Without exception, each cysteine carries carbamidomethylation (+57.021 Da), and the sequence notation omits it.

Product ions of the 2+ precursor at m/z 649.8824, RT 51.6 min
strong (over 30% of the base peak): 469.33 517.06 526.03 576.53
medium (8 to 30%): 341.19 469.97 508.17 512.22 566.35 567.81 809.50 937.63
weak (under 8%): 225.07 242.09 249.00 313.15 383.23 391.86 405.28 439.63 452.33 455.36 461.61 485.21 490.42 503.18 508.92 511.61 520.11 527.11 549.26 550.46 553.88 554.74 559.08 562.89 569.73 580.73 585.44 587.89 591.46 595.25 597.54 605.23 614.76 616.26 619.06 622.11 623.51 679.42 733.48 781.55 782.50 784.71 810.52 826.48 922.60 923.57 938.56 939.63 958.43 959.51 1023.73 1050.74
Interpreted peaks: 490.42 (y4+), 733.48 (y6+), 341.19 (b3+), 566.35 (b5+), 623.51 (b6+), 809.50 (b7+), 937.63 (b8+), 469.33 (b8++), 1050.74 (b9+), 526.03 (b9++), 576.53 (b10++), 517.06 (b9-H2O++), 810.52 (b7+ isotope), 938.56 (b8+ isotope)
Interpretation: RLAPKGWKITE [99%]
PTMs: none
Chemical formula: C60H99N17O15
Theoretical neutral mass: 1297.7507 Da
Backbone bonds with an ion: 7 of 10
From protein: Branched-chain-amino-acid aminotransferase, mitochondrial (eca39, O14370)
Position in protein: 335-345
Protein's organism: Schizosaccharomyces pombe
Observed mass: 1297.750 Da

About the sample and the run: This one is from Schizosaccharomyces pombe OY26. The digesting enzyme was Glu-C. Spectra were acquired by CID fragmentation; the instrument was LTQ Orbitrap Elite. Low-resolution MS/MS; allow 0.5 m/z on fragment masses.